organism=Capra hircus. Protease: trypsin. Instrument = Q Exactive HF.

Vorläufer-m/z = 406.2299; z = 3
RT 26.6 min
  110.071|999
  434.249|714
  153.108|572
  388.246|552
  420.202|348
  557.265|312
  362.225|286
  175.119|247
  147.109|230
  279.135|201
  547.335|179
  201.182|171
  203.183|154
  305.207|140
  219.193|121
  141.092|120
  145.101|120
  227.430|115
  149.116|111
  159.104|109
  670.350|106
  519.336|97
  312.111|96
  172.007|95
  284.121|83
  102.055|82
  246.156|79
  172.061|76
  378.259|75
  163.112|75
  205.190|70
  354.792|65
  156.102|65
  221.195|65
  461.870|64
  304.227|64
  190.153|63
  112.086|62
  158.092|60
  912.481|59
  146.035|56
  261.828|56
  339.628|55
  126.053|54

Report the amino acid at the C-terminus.
Arginine (R).

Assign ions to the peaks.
[(175.119, "y_1 +R"), (246.156, "y_2 +A"), (420.202, "y_3 +C[Propionamide]"), (557.265, "y_4 +H"), (279.135, "y_4^2+"), (670.350, "y_5 +L"), (434.249, "b_1 +[iTRAQ8plex]-E"), (547.335, "b_2 +L"), (158.092, "y_1-NH3"), (519.336, "a_2"), (312.111, "int. HC[Propionamide]"), (102.055, "imm. E"), (110.071, "imm. H"), (112.086, "imm. R-NH3")]

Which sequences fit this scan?
[iTRAQ8plex]-ELLHC[Propionamide]AR
Est. probability: 90%

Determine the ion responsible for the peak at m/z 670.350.
The peak at m/z 670.350 is the ion y_5, which here means the last 5 residues (LHCAR), charge 1+.